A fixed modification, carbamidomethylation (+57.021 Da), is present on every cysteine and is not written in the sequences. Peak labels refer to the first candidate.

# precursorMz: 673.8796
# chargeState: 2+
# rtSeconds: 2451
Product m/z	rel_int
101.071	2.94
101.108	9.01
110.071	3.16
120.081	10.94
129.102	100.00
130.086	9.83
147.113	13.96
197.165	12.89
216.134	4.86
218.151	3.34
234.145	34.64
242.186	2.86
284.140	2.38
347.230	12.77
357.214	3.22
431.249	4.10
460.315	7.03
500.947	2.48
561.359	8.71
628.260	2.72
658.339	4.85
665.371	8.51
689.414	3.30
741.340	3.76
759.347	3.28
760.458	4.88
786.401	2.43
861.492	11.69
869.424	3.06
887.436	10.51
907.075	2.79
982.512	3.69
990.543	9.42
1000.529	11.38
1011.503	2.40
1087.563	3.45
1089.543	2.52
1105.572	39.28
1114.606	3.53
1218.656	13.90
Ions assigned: {"y1+": 147.113, "y2+": 234.145, "y3+": 347.230, "y4+": 460.315, "y5+": 561.359, "y6+": 689.414, "y7+": 760.458, "y8+": 861.492, "y8++": 431.249, "y9+": 990.543, "y10+": 1105.572, "y11+": 1218.656, "b2+": 242.186, "b3+": 357.214, "b6+": 658.339, "b7+": 786.401, "b8+": 887.436, "b9+": 1000.529, "y1-H2O+": 129.102, "y1-NH3+": 130.086, "y2-H2O+": 216.134, "y10-H2O+": 1087.563, "b8-H2O+": 869.424, "b9-H2O+": 982.512, "a1+": 101.108, "precursor-NH3++": 665.371, "imm Q": 101.071}
Peptide candidates: {"KIDETAQTLLSK": 0.99}
Error: -0.5 ppm | Explained intensity: 86% | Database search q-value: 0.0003 | Source protein: DinB-like domain-containing protein (BKP66_10340, A0AAP7N8F8) | Position in protein: 43-54 | Taxon: Bacillus amyloliquefaciens | Measured neutral mass: 1345.745 Da | Order not fixed by the main ion series: none

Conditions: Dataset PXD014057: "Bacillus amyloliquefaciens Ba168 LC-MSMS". The sample derives from Bacillus amyloliquefaciens. The sample: strain: Ba168 (CGMCC 6462); material: culture supernatant proteins; medium: inorganic nitrogen medium (glucose, ammonium sulfate); time: 72 h; extract: ammonium sulfate precipitate, tryptic digest. The proteins had been digested by trypsin. Spectrometer: Q Exactive.